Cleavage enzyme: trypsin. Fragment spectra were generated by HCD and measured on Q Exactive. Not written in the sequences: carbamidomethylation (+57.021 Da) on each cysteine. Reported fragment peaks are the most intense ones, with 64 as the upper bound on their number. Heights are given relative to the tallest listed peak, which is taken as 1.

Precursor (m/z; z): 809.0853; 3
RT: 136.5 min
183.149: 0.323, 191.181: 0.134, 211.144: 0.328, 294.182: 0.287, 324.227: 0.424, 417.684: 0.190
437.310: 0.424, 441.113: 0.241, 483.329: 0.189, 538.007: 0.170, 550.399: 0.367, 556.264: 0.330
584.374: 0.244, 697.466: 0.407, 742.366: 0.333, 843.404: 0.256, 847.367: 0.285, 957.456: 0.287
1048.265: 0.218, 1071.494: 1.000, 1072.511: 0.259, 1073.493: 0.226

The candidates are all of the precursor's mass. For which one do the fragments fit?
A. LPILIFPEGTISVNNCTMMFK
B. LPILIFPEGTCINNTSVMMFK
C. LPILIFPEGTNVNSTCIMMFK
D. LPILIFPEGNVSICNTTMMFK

Pick B, LPILIFPEGTCINNTSVMMFK.

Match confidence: 99%
Peak identities: 183.149 [a2], 211.144 [b2], 294.182 [y2], 324.227 [b3], 437.310 [b4], 550.399 [b5], 556.264 [y4], 697.466 [b6], 742.366 [y6], 843.404 [y7], 957.456 [y8], 1071.494 [y9]